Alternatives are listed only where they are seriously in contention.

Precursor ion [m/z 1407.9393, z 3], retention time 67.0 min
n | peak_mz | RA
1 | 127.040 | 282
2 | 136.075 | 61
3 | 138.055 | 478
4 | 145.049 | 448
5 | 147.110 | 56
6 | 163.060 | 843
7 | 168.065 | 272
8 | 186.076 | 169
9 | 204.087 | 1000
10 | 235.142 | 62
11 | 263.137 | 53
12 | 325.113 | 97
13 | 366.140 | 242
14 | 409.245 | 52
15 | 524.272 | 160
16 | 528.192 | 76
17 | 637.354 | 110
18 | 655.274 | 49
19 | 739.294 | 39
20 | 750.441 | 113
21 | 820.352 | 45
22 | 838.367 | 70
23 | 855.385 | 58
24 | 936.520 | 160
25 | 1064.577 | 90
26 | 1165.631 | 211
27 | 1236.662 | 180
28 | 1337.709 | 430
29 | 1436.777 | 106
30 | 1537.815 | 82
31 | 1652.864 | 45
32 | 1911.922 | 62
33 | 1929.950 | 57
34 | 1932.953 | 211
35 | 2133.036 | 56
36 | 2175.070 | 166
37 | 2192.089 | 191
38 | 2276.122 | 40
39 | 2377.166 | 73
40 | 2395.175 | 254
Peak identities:
  147.11 y1 +K
  409.25 y3 +YV
  524.27 y4 +D
  637.35 y5 +I
  750.44 y6 +L
  936.52 y7 +W
  1064.58 y8 +Q
  1165.63 y9 +T
  1236.66 y10 +A
  1337.71 y11 +T
  1436.78 y12 +V
  1537.82 y13 +T
  1652.86 y14 +D
  1929.95 y16 +YN
  263.14 b2 +YV
  655.27 b5 +YND
  855.39 b7 +TV
  1911.92 y16-H2O
  739.29 b6-NH3
  838.37 b7-NH3
  235.14 a2
  138.06 oxonium HexNAc fragment
  168.07 oxonium HexNAc-2H2O
  186.08 oxonium HexNAc-H2O
  204.09 oxonium HexNAc
  366.14 oxonium HexHexNAc
  528.19 oxonium Hex2HexNAc
  2192.09 Y0
  2395.18 Y1
  136.08 imm(Y)
Best hit: YVYNDTVTATQWLIDYVK plus an N-glycan near 2029 Da; its composition is open, taking the precursor as the M+1 isotope peak
Probability correct: 90%

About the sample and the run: The proteins had been digested by trypsin.